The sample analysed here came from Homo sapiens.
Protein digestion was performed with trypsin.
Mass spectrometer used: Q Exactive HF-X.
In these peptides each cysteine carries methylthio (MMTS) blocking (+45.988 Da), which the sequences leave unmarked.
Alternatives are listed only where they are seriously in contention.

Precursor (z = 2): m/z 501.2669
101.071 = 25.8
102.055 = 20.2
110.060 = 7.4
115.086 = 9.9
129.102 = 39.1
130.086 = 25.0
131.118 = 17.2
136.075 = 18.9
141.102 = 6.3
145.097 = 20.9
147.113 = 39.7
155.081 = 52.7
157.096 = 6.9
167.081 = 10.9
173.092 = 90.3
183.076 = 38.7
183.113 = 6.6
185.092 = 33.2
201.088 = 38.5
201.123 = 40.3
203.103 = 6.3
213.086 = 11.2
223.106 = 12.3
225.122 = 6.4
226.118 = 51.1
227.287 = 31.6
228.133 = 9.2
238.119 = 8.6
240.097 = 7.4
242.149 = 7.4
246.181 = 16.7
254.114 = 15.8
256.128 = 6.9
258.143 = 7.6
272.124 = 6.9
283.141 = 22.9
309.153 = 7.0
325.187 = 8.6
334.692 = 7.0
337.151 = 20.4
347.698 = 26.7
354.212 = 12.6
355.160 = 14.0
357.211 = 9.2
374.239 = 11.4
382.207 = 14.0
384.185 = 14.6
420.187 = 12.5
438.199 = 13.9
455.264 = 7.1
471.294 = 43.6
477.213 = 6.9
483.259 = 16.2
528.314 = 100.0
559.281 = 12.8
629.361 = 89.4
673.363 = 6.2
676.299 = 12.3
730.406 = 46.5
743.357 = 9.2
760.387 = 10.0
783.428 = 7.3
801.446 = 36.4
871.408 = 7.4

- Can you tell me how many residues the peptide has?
  It has 10 residues.

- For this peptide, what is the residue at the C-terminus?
  Lysine [K].

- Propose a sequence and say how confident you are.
  EAATTGPQVK
Chance of being right: 99%
Close rivals: none

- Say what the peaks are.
  101.071 (imm. Q) | 102.055 (a1) | 129.102 (y1-H2O) | 130.086 (y1-NH3) | 147.113 (y1) | 155.081 (GP internal) | 173.092 (a2) | 183.076 (b2-H2O) | 185.092 (TT-H2O internal) | 201.088 (b2) | 203.103 (TT internal) | 226.118 (PQ internal) | 228.133 (QV internal) | 238.119 (TGP-H2O internal) | 246.181 (y2) | 254.114 (b3-H2O) | 256.128 (TGP internal) | 272.124 (b3) | 283.141 (GPQ internal) | 325.187 (PQV internal) | 355.160 (b4-H2O) | 357.211 (y3-NH3) | 374.239 (y3) | 382.207 (GPQV internal) | 384.185 (TGPQ internal) | 471.294 (y4) | 528.314 (y5) | 629.361 (y6) | 730.406 (y7) | 783.428 (y8-H2O) | 801.446 (y8)

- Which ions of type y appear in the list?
  y1, y2, y3, y4, y5, y6, y7 and y8.

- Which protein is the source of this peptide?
  Zinc finger CCCH domain-containing protein 18 (ZC3H18, Q86VM9), residues 501 to 510.